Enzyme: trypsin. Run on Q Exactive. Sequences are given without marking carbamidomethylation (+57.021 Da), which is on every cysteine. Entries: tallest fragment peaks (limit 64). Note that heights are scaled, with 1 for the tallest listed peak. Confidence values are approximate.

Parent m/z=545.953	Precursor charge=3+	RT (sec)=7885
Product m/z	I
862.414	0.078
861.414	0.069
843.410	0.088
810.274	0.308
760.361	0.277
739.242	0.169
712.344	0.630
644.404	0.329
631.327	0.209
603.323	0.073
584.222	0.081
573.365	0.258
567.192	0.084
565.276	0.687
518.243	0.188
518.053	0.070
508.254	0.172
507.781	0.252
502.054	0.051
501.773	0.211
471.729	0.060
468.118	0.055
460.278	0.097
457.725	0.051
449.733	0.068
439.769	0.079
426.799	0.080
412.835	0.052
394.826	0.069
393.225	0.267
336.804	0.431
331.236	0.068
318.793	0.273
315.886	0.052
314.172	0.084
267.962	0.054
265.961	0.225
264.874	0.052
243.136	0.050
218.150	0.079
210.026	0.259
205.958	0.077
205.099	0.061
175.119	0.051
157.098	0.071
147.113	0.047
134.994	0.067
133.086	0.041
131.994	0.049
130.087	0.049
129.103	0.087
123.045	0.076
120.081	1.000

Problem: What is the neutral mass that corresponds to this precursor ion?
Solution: The m/z less the proton mass (1.00728), all multiplied by 3, is 1634.837 Da.

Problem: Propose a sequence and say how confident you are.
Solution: MRETIETMAIEIAK [0.99]

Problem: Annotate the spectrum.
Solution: y_1-H2O at 129.103, y_1-NH3 at 130.087, y_1 at 147.113, y_2 at 218.150, internal AIE at 314.172, y_3 at 331.236, y_4 at 460.278, b_4 at 518.243, y_5 at 573.365, b_5 at 631.327, y_6 at 644.404, b_6 at 760.361, b_7-H2O at 843.410, b_7 at 861.414

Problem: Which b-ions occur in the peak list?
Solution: b4, b5, b6 and b7.

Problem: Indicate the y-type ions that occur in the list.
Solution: y1, y2, y3, y4, y5 and y6.